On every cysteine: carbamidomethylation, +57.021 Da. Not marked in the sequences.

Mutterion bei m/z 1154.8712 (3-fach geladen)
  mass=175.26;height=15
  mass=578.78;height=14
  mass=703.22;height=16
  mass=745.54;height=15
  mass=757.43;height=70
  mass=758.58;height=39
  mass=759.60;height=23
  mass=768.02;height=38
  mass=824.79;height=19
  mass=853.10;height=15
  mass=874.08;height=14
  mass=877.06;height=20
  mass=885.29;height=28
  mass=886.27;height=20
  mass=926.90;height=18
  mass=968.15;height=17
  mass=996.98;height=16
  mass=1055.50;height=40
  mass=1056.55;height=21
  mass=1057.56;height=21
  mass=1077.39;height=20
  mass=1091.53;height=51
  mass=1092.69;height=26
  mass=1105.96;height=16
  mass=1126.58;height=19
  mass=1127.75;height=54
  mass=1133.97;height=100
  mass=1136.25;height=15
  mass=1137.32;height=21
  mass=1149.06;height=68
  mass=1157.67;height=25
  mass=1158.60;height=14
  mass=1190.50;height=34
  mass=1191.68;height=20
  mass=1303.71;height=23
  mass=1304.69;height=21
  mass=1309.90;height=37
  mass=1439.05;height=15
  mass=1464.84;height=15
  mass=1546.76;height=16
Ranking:
1. EGSTHNWQHITDQIGM[Oxidation]FCFTGLKPEQVER via the M+1 peak | more likely than not
2. EGSTHNWQHITDQIGM[Oxidation]FCFTGLKPEQ[Deamidated]VER | less likely
Neutral mass: 3461.592 Da (M+1 peak)
Annotated peaks (first sequence):
  mass=175.26;height=15 "y1+"
  mass=578.78;height=14 "y10++"
  mass=703.22;height=16 "none"
  mass=745.54;height=15 "none"
  mass=757.43;height=70 "y6+"
  mass=758.58;height=39 "y6+ M+1"
  mass=759.60;height=23 "none"
  mass=768.02;height=38 "b13++"
  mass=824.79;height=19 "b14++"
  mass=853.10;height=15 "b15++"
  mass=874.08;height=14 "none"
  mass=877.06;height=20 "none"
  mass=885.29;height=28 "y7+"
  mass=886.27;height=20 "y7+ M+1"
  mass=926.90;height=18 "b16++"
  mass=968.15;height=17 "none"
  mass=996.98;height=16 "none"
  mass=1055.50;height=40 "y9+"
  mass=1056.55;height=21 "y9+ M+1"
  mass=1057.56;height=21 "none"
  mass=1077.39;height=20 "b9+"
  mass=1091.53;height=51 "none"
  mass=1092.69;height=26 "none"
  mass=1105.96;height=16 "none"
  mass=1126.58;height=19 "none"
  mass=1127.75;height=54 "none"
  mass=1133.97;height=100 "none"
  mass=1136.25;height=15 "none"
  mass=1137.32;height=21 "none"
  mass=1149.06;height=68 "none"
  mass=1157.67;height=25 "none"
  mass=1158.60;height=14 "none"
  mass=1190.50;height=34 "b10+"
  mass=1191.68;height=20 "b10+ M+1"
  mass=1303.71;height=23 "y11+"
  mass=1304.69;height=21 "y11+ M+1"
  mass=1309.90;height=37 "none"
  mass=1439.05;height=15 "none"
  mass=1464.84;height=15 "none"
  mass=1546.76;height=16 "none"

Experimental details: The sample was prepared from Homo sapiens. Enzyme used for proteolysis: trypsin. MS instrument: Orbitrap Fusion | fragmentation: HCD. Fragments were measured at unit resolution, so match them within 0.5 m/z.